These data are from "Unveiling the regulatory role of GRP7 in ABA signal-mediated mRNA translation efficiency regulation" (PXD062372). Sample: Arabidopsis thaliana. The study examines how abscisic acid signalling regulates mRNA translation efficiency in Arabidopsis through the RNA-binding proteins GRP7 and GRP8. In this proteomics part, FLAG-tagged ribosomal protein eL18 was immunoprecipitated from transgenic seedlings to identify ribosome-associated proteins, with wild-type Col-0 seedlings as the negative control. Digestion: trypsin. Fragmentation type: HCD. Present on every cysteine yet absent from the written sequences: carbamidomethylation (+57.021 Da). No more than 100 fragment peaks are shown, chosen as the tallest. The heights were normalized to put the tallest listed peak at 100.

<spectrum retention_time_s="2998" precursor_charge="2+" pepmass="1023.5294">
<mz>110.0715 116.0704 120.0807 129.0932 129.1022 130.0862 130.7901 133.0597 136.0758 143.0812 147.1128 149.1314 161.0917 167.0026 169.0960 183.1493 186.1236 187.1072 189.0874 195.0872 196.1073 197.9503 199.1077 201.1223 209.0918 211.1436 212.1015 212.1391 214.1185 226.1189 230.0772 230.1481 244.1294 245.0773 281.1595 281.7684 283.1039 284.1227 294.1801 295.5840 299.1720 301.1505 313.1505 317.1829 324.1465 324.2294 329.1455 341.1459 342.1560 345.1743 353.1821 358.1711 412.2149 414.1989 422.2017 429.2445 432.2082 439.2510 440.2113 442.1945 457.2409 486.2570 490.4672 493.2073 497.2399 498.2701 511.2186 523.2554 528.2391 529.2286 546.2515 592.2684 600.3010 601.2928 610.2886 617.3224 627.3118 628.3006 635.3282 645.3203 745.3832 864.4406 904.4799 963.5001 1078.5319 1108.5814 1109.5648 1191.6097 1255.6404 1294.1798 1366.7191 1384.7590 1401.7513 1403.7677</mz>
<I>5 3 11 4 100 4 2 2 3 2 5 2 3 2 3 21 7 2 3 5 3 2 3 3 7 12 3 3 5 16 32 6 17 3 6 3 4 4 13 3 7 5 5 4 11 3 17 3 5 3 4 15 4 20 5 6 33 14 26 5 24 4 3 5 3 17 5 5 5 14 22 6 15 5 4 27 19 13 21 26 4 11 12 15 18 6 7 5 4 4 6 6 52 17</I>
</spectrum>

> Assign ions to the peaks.
147.11,y1 +K
294.18,y2 +F
498.27,y4 +GF
635.33,y5 +H
864.44,y7 +TQ
963.50,y8 +V
1078.53,y9 +D
1191.61,y10 +I
1401.75,y12 +PL
189.09,b2 +ST
317.18,b3 +K
432.21,b4 +D
546.25,b5 +N
645.32,b6 +V
129.10,y1-H2O
130.09,y1-NH3
299.17,b3-H2O
414.20,b4-H2O
528.24,b5-H2O
529.23,b5-NH3
627.31,b6-H2O
628.30,b6-NH3
161.09,a2
617.32,a6
324.23,int. PLI
329.15,int. DNV
342.16,int. HGF
345.17,int. TKD
358.17,int. KDN
457.24,int. KDNV
110.07,imm. H
120.08,imm. F

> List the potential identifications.
STKDNVPLIDVTQHGFFK
P(correct): 90%

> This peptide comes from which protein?
Large ribosomal subunit protein uL15x (RPL27AC, P49637), residues 90 to 107.